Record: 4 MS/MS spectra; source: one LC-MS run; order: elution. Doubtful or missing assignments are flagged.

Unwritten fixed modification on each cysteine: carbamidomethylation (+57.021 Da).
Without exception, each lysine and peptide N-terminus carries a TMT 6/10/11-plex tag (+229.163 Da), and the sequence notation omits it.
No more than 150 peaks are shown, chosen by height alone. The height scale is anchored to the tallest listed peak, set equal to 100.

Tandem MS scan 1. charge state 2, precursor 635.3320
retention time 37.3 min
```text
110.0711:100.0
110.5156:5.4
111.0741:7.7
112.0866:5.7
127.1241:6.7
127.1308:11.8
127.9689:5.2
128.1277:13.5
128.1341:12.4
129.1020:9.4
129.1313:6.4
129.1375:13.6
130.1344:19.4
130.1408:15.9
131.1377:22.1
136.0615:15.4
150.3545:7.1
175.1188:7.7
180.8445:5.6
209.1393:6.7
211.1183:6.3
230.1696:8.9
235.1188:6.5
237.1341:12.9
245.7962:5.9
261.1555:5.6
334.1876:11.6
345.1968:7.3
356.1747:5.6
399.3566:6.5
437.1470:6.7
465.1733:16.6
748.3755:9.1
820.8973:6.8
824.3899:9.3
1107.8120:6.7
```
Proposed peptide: no confident match

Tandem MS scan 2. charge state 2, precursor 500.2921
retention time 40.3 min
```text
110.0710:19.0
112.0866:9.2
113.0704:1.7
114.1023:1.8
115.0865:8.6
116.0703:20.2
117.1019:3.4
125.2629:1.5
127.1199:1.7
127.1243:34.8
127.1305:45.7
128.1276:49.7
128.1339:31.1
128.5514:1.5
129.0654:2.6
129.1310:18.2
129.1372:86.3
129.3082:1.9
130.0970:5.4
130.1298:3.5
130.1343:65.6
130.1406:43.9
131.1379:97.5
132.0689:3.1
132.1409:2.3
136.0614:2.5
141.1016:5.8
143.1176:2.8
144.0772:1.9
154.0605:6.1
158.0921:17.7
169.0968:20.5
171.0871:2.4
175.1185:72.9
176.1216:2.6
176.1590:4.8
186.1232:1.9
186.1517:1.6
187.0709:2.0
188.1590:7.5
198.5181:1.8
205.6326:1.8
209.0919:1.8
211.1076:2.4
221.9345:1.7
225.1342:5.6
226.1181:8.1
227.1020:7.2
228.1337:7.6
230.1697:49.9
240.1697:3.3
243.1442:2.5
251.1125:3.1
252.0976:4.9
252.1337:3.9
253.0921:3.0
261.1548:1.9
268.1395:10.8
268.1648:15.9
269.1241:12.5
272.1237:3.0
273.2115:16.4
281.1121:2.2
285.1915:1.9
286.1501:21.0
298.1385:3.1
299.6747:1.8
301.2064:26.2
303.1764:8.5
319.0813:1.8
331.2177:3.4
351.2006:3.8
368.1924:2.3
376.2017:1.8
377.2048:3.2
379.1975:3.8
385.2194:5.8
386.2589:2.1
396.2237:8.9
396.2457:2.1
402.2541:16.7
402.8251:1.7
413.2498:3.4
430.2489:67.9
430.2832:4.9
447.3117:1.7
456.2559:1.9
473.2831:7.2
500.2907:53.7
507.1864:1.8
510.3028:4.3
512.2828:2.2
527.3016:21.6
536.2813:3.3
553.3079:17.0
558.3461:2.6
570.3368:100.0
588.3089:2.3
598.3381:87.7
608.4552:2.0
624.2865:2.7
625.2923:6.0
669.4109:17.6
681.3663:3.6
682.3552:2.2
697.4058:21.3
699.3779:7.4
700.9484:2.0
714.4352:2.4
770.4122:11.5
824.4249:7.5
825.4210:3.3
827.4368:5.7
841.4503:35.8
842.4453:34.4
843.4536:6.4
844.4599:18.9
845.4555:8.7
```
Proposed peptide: unknown

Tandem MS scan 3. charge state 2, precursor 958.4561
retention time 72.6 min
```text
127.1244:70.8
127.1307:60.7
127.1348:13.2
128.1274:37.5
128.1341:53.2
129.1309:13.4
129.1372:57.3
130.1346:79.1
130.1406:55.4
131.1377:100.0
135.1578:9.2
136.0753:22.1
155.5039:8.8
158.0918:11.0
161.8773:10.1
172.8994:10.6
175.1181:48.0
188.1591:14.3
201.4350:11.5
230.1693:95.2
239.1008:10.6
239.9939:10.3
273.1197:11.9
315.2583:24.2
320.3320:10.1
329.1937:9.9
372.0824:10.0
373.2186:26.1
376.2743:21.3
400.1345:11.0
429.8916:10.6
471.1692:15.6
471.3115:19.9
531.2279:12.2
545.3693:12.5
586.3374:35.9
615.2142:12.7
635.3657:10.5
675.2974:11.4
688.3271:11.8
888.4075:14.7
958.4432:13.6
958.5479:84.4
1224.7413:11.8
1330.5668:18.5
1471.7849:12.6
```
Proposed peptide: IQDPTEDAEAEDTPR
Estimated probability: 80%
Identified fragments: 127.1244 (reporter ion), 127.1307 (reporter ion), 127.1348 (reporter ion), 128.1274 (reporter ion), 128.1341 (reporter ion), 129.1309 (reporter ion), 129.1372 (reporter ion), 130.1346 (reporter ion), 130.1406 (reporter ion), 131.1377 (reporter ion), 158.0918 (y1-NH3), 175.1181 (y1), 230.1693 (tag ion), 315.2583 (a1), 373.2186 (y3), 471.3115 (b2), 586.3374 (b3), 688.3271 (y6), 888.4075 (y8), 1330.5668 (y12)

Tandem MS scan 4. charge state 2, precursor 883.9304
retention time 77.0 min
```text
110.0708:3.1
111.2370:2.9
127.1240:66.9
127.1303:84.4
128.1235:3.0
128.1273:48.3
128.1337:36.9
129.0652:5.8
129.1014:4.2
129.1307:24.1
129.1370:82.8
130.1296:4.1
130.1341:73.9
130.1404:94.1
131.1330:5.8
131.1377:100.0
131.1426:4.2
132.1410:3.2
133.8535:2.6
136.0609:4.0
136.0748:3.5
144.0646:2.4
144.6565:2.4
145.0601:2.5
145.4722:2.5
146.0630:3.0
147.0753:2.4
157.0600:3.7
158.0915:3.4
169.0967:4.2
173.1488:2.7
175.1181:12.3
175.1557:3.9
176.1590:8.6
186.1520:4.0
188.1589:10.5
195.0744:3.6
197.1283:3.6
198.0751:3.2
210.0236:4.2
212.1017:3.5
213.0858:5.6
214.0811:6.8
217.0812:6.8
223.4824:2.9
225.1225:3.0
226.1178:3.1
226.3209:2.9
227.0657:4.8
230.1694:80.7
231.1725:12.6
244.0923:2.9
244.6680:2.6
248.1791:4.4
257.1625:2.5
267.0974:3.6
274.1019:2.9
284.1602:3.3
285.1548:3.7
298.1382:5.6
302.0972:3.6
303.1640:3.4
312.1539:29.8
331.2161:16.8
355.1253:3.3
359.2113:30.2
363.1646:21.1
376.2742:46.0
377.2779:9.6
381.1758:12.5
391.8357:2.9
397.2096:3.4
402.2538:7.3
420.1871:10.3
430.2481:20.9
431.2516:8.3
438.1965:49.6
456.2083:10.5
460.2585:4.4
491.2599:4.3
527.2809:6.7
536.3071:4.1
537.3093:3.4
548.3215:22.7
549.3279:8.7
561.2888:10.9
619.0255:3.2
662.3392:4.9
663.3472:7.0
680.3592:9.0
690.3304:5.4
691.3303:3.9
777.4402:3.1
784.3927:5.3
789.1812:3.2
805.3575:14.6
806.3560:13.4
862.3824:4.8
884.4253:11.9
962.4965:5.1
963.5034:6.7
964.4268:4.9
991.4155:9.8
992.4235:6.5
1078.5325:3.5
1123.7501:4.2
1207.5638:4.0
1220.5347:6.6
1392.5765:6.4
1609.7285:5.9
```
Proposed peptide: unidentified

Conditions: The origin of the sample is Homo sapiens. Cell lysates digested, labelled with tandem mass tags, phosphopeptides enriched by immobilized metal affinity chromatography (stepwise elution fractions); LC-MS/MS on a Q Exactive with MS2-based TMT quantitation. Conditions of this sample: strain: MIA PaCa-2; material: cells. Enzyme used for proteolysis: trypsin. The spectra were recorded on Q Exactive.